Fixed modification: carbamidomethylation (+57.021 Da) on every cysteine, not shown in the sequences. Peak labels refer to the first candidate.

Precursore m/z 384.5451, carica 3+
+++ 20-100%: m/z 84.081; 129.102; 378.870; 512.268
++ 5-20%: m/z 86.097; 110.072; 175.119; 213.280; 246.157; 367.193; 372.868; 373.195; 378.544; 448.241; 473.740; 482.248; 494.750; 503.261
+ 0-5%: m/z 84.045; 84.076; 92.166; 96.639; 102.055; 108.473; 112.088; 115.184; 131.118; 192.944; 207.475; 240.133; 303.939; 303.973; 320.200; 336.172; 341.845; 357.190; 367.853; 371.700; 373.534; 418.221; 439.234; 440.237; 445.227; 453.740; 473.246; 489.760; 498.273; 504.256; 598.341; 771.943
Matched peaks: y1 +R 175.119, y2 +A 246.157, y7(2+) 448.241, y8(2+) +Q 512.268, y8(3+) 341.845, b7(2+) 453.740, y7-H2O(2+) 439.234, y8-H2O(2+) 503.261, b2-NH3 240.133, b7-NH3(2+) 445.227, precursor-H2O(3+) 378.544, precursor-NH3(3+) 378.870, imm. Q-NH3 84.045, imm. K-NH3 84.081, imm. L/I 86.097, imm. R-NH3 112.088
Plausible peptides: {"KQIQKLEAR with a calcium ion in place of two protons (+37.947 Da) (unlocalised)": 0.45, "KQLQKLEAR and a calcium ion in place of two protons (+37.947 Da), position not fixed by the fragments": 0.45}
Neutral mass: 1150.613 Da

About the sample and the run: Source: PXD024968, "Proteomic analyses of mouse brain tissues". Derived from Mus musculus. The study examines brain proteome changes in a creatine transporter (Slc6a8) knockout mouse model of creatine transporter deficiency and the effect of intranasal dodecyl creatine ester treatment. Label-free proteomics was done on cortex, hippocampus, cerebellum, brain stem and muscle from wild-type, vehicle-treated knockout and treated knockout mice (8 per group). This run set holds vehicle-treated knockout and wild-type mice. Protease for the digest: trypsin. The peptide ions were fragmented by HCD; the mass spectrometer was Q Exactive HF.